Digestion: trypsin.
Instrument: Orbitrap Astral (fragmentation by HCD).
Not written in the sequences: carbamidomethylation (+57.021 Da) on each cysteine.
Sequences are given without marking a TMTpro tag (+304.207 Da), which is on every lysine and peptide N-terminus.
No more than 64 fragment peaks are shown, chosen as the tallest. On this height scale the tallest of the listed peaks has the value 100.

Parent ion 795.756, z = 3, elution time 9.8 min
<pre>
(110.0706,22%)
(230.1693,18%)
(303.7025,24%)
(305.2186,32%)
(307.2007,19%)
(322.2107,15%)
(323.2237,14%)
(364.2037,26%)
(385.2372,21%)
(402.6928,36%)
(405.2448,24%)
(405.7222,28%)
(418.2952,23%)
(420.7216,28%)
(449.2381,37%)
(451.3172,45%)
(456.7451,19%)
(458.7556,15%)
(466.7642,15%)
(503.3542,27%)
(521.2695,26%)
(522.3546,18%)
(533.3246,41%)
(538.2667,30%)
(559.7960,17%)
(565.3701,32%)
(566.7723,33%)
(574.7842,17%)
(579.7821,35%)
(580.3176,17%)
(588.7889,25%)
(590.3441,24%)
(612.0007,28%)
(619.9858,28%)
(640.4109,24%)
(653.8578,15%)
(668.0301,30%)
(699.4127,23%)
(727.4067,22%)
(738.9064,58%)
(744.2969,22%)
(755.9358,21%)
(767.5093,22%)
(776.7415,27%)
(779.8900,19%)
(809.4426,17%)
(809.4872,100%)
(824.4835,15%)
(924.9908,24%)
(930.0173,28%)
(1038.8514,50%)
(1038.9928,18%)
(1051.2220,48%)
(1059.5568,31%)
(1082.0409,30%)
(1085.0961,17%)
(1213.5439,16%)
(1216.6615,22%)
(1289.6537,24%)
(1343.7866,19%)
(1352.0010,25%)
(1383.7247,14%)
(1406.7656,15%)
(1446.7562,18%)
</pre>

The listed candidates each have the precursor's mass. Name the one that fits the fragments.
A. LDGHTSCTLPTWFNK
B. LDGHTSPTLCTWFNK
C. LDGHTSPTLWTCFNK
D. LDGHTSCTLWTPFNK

D, namely LDGHTSCTLWTPFNK. How many b and y ions does each candidate match? 10 for A, 7 for B, 7 for C and 12 for D.

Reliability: 99%
Peaks accounted for: 451.3172 [y1], 565.3701 [y2], 809.4872 [y4], 405.2448 [y4++], 418.2952 [b1], 533.3246 [b2], 590.3441 [b3], 727.4067 [b4], 364.2037 [b4++], 538.2667 [b7++], 588.7889 [b8++], 1289.6537 [b9], 405.7222 [b5-H2O++], 449.2381 [b6-H2O++], 579.7821 [b8-H2O++], 779.8900 [b11-H2O++], 699.4127 [a4], 110.0706 [imm(H)]